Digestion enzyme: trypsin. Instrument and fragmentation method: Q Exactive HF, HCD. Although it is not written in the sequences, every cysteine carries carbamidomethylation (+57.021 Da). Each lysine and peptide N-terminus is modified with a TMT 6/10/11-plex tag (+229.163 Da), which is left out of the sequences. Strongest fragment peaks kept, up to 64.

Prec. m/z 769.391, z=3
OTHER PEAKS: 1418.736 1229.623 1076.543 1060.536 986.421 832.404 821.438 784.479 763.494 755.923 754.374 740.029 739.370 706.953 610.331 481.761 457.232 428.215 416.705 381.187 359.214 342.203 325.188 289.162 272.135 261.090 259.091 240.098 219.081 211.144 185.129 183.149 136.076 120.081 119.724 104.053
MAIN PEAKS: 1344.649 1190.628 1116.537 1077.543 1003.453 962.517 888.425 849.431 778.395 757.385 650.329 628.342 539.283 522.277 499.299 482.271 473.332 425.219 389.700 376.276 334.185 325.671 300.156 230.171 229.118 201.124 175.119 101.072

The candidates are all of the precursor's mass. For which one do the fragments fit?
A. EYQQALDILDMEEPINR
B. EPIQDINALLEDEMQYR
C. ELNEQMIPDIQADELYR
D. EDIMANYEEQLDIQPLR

The answer is A, EYQQALDILDMEEPINR. The matched b and y ions number 18 for A, 2 for B, 2 for C and 2 for D.

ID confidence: high
Explained peaks: {"y1": 175.119, "y2": 289.162, "y4": 499.299, "y5": 628.342, "y6": 757.385, "y7": 888.425, "y8": 1003.453, "y9": 1116.537, "y10": 1229.623, "y11": 1344.649, "b1": 359.214, "b2": 522.277, "b4": 778.395, "b5": 849.431, "b6": 962.517, "b7": 1077.543, "b8": 1190.628, "b10": 1418.736, "y2-NH3": 272.135, "y4-NH3": 482.271, "y5-H2O": 610.331, "y6-H2O": 739.370, "y8-NH3": 986.421, "b5-NH3": 832.404, "a5": 821.438, "internal PI-CO": 183.149, "internal AL": 185.129, "internal LD-CO": 201.124, "internal PI": 211.144, "internal LD": 229.118, "internal EE": 259.091, "internal ME": 261.090, "internal ALD": 300.156, "internal PIN": 325.188, "internal LDI": 342.203, "internal QALD": 428.215, "internal DILD": 457.232, "imm Q": 101.072, "imm M": 104.053, "imm Y": 136.076, "whole tag": 230.171}